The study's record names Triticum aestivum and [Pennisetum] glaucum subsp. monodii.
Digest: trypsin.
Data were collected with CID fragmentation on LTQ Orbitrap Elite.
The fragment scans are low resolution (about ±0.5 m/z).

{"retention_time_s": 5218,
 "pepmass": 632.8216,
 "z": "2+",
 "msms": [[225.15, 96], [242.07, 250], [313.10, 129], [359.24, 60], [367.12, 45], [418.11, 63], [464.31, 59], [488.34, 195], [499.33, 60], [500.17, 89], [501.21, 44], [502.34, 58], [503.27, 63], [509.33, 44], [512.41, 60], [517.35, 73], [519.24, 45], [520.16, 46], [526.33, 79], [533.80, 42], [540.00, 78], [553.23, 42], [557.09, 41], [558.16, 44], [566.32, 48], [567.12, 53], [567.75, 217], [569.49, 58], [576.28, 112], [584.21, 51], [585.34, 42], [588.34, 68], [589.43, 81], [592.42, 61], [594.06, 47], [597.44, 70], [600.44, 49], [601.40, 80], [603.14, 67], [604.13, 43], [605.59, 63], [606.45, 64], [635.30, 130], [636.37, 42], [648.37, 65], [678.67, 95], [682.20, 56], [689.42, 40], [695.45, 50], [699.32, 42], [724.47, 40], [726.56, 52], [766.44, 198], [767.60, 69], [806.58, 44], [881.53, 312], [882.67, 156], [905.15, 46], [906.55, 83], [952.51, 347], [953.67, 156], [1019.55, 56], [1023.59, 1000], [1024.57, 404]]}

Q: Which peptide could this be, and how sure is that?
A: LQAADMFELAR (confident, 99%)

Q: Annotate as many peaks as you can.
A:
ion	m/z
b2-17	225.15
b2	242.07
b3	313.10
y3	359.24
b4-17	367.12
y4	488.34
b5	499.33
y10^2	576.28
y5	635.30
y5+i	636.37
y6	766.44
y6+i	767.60
y7	881.53
y7+i	882.67
b8	906.55
y8	952.51
y8+i	953.67
b9	1019.55
y9	1023.59
y9+i	1024.57

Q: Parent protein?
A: Ferredoxin--nitrite reductase, chloroplastic (LOC123138457, A0A3B6PRH7, Triticum aestivum), residues 444 to 454; it is shared, with other genes numbering 3.